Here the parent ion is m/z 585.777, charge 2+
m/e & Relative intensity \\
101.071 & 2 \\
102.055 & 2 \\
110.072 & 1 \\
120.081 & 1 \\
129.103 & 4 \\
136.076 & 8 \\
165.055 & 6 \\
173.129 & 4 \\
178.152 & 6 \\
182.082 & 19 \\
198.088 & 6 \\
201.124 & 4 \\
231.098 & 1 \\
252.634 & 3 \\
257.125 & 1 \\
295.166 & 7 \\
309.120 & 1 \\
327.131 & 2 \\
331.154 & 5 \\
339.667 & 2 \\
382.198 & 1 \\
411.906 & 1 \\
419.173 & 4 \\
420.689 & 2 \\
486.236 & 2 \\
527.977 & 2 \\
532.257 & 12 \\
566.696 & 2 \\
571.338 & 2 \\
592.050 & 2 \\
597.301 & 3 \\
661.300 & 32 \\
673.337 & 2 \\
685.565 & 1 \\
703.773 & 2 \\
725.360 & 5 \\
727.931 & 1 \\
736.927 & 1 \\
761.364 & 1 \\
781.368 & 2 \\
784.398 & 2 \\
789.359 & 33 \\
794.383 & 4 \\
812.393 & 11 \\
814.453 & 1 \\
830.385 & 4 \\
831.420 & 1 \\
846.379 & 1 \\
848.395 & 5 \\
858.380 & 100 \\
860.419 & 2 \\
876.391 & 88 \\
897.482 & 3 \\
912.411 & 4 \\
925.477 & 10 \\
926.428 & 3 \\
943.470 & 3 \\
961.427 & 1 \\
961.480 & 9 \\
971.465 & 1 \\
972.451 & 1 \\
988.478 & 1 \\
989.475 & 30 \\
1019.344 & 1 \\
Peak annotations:
101.071 immonium Q
102.055 immonium E
136.076 immonium Y
173.129 internal SL-28
182.082 y1
201.124 internal SL
295.166 y2
331.154 b5^2
382.198 y3
419.173 b3
486.236 b8-18^2
532.257 b4
597.301 b5-64
661.300 b5
725.360 b6-64
761.364 a6
789.359 b6
812.393 b7-64
848.395 a7
858.380 b7-18
876.391 b7
925.477 b8-64
961.480 a8
971.465 b8-18
972.451 b8-17
989.475 b8
Shortlist: {"RM[Oxidation]DIEQSLY": "very high"}
Modifications: oxidation on M2 | Elemental formula: C49H79N13O18S | Intensity explained: 82% | Backbone bonds with an ion: 6 of 8 | Neutral mass: 1169.539 Da | Stretches of unproven order: R1-D3

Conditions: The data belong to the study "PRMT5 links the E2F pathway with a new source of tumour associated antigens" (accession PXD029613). Sample from Homo sapiens. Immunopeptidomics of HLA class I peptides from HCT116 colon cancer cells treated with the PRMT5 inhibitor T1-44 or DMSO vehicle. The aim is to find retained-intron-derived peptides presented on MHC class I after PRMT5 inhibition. Conditions of this sample: strain: HCT116; material: colon cancer cells. Measurement was carried out with no protease digestion. Analysis was carried out on Orbitrap Fusion Lumos.